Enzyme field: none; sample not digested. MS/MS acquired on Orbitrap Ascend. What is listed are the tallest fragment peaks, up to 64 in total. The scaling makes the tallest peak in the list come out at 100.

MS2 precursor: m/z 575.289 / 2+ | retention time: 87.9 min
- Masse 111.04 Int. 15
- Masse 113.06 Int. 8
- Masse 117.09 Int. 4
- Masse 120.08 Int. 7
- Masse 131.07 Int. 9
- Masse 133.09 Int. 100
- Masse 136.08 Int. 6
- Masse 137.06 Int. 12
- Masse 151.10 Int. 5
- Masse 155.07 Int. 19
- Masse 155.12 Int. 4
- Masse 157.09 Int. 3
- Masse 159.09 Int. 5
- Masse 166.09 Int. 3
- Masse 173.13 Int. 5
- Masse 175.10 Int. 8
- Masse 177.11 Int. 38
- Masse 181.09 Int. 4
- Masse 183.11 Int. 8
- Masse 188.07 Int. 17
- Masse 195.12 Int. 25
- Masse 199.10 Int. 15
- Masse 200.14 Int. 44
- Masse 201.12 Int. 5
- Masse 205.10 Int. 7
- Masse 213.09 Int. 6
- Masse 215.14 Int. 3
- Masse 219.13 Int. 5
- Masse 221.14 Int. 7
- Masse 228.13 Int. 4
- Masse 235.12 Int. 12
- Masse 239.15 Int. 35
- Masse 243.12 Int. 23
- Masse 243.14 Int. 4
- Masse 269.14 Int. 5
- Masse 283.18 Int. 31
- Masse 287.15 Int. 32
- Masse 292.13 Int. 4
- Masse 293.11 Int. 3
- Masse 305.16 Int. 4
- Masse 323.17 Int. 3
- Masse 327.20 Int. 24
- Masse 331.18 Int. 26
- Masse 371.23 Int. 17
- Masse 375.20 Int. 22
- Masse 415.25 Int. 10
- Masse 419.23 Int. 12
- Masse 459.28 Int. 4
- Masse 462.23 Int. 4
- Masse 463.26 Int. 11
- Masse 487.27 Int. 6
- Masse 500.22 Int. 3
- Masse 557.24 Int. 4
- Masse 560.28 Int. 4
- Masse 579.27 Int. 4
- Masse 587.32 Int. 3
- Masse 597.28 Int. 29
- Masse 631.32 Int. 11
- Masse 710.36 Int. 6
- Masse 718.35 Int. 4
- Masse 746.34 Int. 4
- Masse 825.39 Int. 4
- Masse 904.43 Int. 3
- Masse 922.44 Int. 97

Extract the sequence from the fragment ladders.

The precursor ion at m/z 575.289 carries charge 2+, so its neutral mass is 1148.563 Da.

y series, C-terminal residue first, counted from water plus a proton (19.018):
y1 205.10: +186.08 = W
y2 292.13: +87.03 = S
y4 500.22: +208.09 = perhaps A + H (order unknown)
y5 597.28: +97.06 = P
y6 710.36: +113.08 = L/I
y7 825.39: +115.03 = D
y8 922.44: +97.05 = P
How far from the last y ion to MH+? 227.13 = perhaps A + R, or L/I + N, or Q + V (order unknown)

Sequence with mass gaps: (227.13 Da)PDLP(208.09 Da)SW. Any L could be I.

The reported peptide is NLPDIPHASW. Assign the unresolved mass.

The gap of 227.13 is NL, calculated 227.127.
The gap of 208.09 is HA, calculated 208.096.
The peptide's calculated mass is 1148.561 Da.

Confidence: 99%
Fragment ions: 922.44 (y8), 200.14 (a2), 597.28 (y5), 631.32 (PDIPHA internal), 205.10 (y1), 710.36 (y6), 159.09 (W immonium), 228.13 (b2), 292.13 (y2), 560.28 (PDIPH internal), 825.39 (y7), 579.27 (y5-H2O), 500.22 (y4), 904.43 (y8-H2O)